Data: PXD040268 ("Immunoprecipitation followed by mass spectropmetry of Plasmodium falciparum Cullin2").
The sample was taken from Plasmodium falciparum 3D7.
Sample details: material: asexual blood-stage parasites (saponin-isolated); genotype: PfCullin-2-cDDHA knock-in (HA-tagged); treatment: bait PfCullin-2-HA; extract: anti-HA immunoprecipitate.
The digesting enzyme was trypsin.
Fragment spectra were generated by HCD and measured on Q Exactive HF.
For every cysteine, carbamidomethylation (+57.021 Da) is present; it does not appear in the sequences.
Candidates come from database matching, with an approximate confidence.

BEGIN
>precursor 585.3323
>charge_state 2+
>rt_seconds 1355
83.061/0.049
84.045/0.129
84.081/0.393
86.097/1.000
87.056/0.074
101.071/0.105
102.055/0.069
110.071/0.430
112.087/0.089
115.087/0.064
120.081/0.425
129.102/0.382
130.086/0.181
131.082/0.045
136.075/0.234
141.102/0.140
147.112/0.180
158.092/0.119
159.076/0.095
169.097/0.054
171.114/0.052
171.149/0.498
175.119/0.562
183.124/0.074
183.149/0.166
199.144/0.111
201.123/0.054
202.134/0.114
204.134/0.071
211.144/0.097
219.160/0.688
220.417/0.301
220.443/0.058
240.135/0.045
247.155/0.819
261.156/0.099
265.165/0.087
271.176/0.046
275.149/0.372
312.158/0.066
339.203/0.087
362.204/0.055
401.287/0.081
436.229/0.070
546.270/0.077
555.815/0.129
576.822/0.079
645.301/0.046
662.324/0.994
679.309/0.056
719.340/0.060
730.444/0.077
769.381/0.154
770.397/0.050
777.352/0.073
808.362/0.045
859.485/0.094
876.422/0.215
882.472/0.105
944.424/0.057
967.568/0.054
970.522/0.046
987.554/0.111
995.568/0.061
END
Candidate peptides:
1) (+26)-RQESLELIR, probability 65%
Observed mass: 1168.650 Da
Assignments: 86.097 = immonium L/I | 175.119 = y1 | 769.381 = b6 | 84.045 = immonium E-H2O | 158.092 = y1-NH3 | 987.554 = y8 | 882.472 = b7 | 101.071 = immonium Q | 859.485 = y7 | 112.087 = immonium R-NH3 | 401.287 = y3 | 576.822 = precursor-NH3²⁺ | 730.444 = y6 | 183.124 = b1 | 102.055 = immonium E | 312.158 = b5-NH3²⁺ | 995.568 = b8 | 970.522 = y8-NH3 | 271.176 = y2-NH3